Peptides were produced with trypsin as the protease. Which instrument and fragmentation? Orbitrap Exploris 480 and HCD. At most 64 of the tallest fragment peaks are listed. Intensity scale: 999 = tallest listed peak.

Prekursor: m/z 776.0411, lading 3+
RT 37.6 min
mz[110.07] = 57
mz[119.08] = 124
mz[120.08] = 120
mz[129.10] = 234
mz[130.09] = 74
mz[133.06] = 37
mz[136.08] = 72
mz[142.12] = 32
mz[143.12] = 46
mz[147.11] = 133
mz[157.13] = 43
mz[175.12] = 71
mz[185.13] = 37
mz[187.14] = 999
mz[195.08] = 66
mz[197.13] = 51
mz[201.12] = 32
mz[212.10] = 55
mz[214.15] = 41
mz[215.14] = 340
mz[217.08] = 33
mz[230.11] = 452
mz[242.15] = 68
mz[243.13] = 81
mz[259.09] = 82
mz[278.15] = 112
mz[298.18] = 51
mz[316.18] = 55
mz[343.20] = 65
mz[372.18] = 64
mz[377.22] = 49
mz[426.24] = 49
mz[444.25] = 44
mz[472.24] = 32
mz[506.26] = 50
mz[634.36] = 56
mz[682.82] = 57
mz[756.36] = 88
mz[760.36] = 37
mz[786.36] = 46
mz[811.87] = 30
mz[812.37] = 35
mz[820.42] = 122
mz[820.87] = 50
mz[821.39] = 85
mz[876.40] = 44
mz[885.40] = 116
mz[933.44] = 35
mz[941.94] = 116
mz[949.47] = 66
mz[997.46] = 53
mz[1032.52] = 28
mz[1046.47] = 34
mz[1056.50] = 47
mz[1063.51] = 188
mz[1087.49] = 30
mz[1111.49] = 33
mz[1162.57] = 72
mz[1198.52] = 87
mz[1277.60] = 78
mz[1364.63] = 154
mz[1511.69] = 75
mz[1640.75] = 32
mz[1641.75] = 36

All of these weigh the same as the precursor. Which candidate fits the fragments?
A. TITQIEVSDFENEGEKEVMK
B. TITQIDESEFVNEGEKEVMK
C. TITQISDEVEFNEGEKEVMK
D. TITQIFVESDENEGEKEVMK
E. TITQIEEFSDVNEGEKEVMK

Option E, TITQIEEFSDVNEGEKEVMK.

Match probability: 99%
Identified fragments: imm. F 120.08 | y1-H2O 129.10 | y1-NH3 130.09 | y1 147.11 | a2 187.14 | b2-H2O 197.13 | internal-TQ-H2O 212.10 | internal-QI-CO 214.15 | b2 215.14 | internal-TQ 230.11 | internal-QI 242.15 | internal-IE 243.13 | internal-EE 259.09 | y2 278.15 | b3-H2O 298.18 | b3 316.18 | internal-ITQ 343.20 | internal-IEE 372.18 | y3 377.22 | b4-H2O 426.24 | b4 444.25 | internal-TQIE 472.24 | y4 506.26 | y5 634.36 | y12++ 682.82 | y13++ 756.36 | y14-H2O++ 811.87 | y14-H2O++ iso1 812.37 | y7 820.42 | y14++ 820.87 | y15-H2O++ 876.40 | y15++ 885.40 | y16++ 941.94 | y8 949.47 | y17-NH3++ 997.46 | y9-NH3 1046.47 | y18++ 1056.50 | y9 1063.51 | y10 1162.57 | y11 1277.60 | y12 1364.63 | y13 1511.69 | y14 1640.75 | y14 iso1 1641.75